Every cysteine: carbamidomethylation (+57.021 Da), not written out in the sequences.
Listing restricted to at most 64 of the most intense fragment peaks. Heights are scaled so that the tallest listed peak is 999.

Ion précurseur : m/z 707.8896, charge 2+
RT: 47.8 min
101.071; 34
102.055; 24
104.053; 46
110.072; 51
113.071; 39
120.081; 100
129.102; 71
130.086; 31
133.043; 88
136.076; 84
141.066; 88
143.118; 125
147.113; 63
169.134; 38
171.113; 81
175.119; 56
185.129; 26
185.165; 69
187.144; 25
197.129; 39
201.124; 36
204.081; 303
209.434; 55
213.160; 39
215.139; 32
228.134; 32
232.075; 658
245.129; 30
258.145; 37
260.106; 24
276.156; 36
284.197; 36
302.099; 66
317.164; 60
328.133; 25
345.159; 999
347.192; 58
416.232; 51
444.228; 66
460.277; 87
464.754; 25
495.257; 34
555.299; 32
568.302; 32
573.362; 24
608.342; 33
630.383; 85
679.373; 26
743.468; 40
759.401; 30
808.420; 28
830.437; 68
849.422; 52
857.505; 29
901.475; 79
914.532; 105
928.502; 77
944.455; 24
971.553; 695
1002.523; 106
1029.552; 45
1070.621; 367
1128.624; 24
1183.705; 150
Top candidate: CALVGGNLGLLAEK
P(correct): 0.99
Modified residues: only the fixed ones; Molecular formula: C61H107N17O19S; Calculated monoisotopic mass: 1413.7650 Da; Precursor error: -0.2 ppm; Matched intensity: 74%; Bonds covered: 12 of 13; Neutral mass: 1413.765 Da
Peak identities: 102.055: Imm-E; 129.102: y1-H2O; 130.086: y1-NH3; 133.043: a1; 143.118: internal-LG-CO; 147.113: y1; 171.113: internal-LG; 185.129: internal-AL; 185.165: internal-LV-CO; 204.081: a2; 213.160: internal-LV; 228.134: internal-NL; 232.075: b2; 258.145: y2-H2O; 276.156: y2; 284.197: internal-ALV; 317.164: a3; 345.159: b3; 347.192: y3; 416.232: a4; 444.228: b4; 460.277: y4; 573.362: y5; 630.383: y6; 743.468: y7; 857.505: y8; 914.532: y9; 971.553: y10; 1070.621: y11; 1183.705: y12

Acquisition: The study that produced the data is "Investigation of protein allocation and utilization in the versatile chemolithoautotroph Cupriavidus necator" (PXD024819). Sample source (organism): Cupriavidus necator H16. Experimental condition: strain: H16 (DSM 428); genome: GCA_000009285.2; material: whole cells; setting: chemostat steady state; medium: minimal medium, ammonium limitation (fructose carbon source); dilution rate: 0.25 per hour. Proteins were cut into peptides with trypsin. Data were collected with HCD fragmentation on Q Exactive HF.